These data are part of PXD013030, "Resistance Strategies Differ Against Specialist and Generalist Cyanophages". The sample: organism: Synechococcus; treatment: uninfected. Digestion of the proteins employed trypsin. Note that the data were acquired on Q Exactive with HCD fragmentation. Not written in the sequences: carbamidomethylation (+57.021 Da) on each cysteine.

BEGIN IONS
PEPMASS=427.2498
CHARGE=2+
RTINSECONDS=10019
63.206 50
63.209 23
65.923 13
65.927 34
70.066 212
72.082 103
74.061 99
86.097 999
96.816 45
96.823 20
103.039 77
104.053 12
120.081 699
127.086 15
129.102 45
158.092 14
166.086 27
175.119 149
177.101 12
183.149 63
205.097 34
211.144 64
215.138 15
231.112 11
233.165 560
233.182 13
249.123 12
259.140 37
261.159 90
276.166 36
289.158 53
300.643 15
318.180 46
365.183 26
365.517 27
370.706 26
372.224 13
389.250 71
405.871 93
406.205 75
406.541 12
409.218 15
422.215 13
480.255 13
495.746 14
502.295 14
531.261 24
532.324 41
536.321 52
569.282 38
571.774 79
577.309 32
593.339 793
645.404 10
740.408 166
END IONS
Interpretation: LFGFLTR
Confidence: 99%
PTMs: none
Formula: C42H64N10O9
Calculated monoisotopic mass: 852.4858 Da
Error: -0.9 ppm
Intensity explained: 73%
Cleavages seen: 6 of 6
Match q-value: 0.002
Measured neutral mass: 852.485 Da
Cleavage: one end was not made by the enzyme
Peaks accounted for:
ion	m/z
imm T	74.061
imm L/I	86.097
imm F	120.081
y1-NH3	158.092
y1	175.119
internal FG-CO	177.101
internal FG	205.097
internal LT	215.138
a2	233.165
y2-NH3	259.140
b2	261.159
y2	276.166
b3	318.180
y6(2+)	370.706
y3-NH3	372.224
y3	389.250
y4	536.321
y5	593.339
y6	740.408